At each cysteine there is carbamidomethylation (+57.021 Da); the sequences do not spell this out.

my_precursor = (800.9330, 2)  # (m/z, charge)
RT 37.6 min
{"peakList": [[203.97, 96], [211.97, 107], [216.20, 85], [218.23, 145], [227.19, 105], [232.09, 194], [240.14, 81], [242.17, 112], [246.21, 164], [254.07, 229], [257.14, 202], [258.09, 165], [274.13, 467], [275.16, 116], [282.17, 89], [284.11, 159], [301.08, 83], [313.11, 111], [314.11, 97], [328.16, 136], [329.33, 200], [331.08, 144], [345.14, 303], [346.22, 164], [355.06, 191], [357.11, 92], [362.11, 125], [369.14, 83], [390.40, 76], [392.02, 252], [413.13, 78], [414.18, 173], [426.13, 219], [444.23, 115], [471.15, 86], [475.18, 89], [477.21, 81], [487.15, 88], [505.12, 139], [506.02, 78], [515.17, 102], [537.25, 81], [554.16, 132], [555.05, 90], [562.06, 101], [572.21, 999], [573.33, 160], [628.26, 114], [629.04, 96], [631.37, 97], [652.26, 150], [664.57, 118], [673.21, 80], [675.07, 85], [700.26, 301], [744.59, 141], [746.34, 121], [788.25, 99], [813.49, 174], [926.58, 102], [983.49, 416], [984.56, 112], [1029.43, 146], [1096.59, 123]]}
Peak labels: y2 +AK at 218.23 | y4 +EQ at 475.18 | y5 +P at 572.21 | y6 +K at 700.26 | y7 +L at 813.49 | y8 +L at 926.58 | y9 +G at 983.49 | y10 +L at 1096.59 | y12^2 +AC at 664.57 | y13^2 +C at 744.59 | b2 +IC at 274.13 | b3 +A at 345.14 | b4 +C at 505.12 | b6 +LG at 675.07 | b7 +L at 788.25 | b9 +LK at 1029.43 | b4-H2O at 487.15 | a2 at 246.21 | a4 at 477.21 | y5 13C at 573.33 | y9 13C at 984.56
Best hit: ICACLGLLKPEQAK, 99%
Elemental formula: C69H121N19O20S2; Error: +2.4 ppm; Backbone bonds with an ion: 11 of 13; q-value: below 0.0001; Protein: Biotin synthase (bioB, P53557); Protein positions: 140-153; Organism: Bacillus subtilis; Precursor neutral mass: 1599.851 Da; Order not shown by the fragments: E11-Q12, A13-K14

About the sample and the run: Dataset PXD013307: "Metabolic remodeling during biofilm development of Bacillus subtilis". The sample analysed here came from Bacillus subtilis subsp. subtilis NCIB 3610 = ATCC 6051 = DSM 10. The sample: strain: NCIB 3610; material: pellicle biofilm cells; time: 28 h. Proteins were cut into peptides with trypsin. Dissociation method: HCD. The fragment scans are low resolution (about ±0.5 m/z).